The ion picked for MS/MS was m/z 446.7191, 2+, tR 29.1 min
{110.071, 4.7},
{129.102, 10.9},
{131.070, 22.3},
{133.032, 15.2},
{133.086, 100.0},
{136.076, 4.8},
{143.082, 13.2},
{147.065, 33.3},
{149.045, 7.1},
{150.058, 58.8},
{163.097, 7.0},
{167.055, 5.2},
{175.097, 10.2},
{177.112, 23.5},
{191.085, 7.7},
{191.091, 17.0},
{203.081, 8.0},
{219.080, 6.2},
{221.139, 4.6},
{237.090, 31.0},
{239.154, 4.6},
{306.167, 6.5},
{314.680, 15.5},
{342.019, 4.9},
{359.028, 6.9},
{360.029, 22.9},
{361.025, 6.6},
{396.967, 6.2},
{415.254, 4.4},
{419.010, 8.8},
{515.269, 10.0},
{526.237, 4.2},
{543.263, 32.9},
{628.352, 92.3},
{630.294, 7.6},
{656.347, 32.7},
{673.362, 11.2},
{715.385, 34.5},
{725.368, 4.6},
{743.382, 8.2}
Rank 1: GQRGSGLSM
P(correct): 90%
Elemental formula: C34H61N13O13S
Theoretical neutral mass: 891.4233 Da
Mass error: +0.4 ppm
Backbone bonds with an ion: 3 of 8
Organism: Homo sapiens
Precursor neutral mass: 891.424 Da
Residues whose order the peaks leave open: G1-G6
Assignments:
628.35 a7
150.06 y1
715.39 a8
543.26 b6
656.35 b7
237.09 y2
515.27 a6
743.38 b8
219.08 y2-H2O
725.37 b8-H2O
526.24 b6-NH3

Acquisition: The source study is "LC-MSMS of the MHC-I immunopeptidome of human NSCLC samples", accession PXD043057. The sample was taken from Homo sapiens. Recorded for this sample: material: lung tumor tissue; clinical group: non-small cell lung carcinoma; extract: MHC class I immunoprecipitation (W6/32), eluted peptides. No protease was used to prepare these peptides. Instrument | orbitrap.